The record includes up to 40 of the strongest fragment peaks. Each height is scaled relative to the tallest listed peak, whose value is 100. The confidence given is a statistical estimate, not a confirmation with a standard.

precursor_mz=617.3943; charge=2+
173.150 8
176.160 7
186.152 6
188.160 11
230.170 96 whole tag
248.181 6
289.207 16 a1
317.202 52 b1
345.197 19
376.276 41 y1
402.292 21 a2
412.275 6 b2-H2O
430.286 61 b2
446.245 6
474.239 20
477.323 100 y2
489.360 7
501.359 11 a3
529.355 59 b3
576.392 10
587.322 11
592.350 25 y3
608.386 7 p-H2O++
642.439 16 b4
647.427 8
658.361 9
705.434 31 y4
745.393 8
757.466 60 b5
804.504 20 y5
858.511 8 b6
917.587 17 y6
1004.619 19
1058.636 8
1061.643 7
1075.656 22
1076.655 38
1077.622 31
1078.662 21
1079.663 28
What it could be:
  (+229.16)-SLVLDTK(+229.16) | almost certain, 99%
Mods: a TMT 6/10/11-plex tag on the N-terminus and a TMT 6/10/11-plex tag on K7 | Molecular formula: C50[13C]8H102N10[15N]2O16 | Calculated monoisotopic mass: 1232.7746 Da | Precursor error: -0.4 ppm | Matched intensity: 68% | Bonds covered: 6 of 6 | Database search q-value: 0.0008 | From protein: Leukotriene A-4 hydrolase (LTA4H, P09960) | Protein positions: 52-58 | Precursor neutral mass: 1232.774 Da | Order not fixed by the main ion series: none
Apparently also in the isolation window: (+229.16)-DELASLK(+229.16) (2+, m/z 617.38): b2 474.239, y2 489.360, y3 576.392, b3 587.322, y4 647.427, b4 658.361, b5 745.393

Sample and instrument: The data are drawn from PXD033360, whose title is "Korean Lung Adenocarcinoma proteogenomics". Sample from Homo sapiens. The sample: material: lung tissue; clinical group: never-smoker lung adenocarcinoma without EGFR or ALK alteration; extract: tryptic peptides, high-pH reversed-phase fraction, global proteome; fraction: 12. The protease here was trypsin. Recorded with HCD fragmentation (instrument: Q Exactive).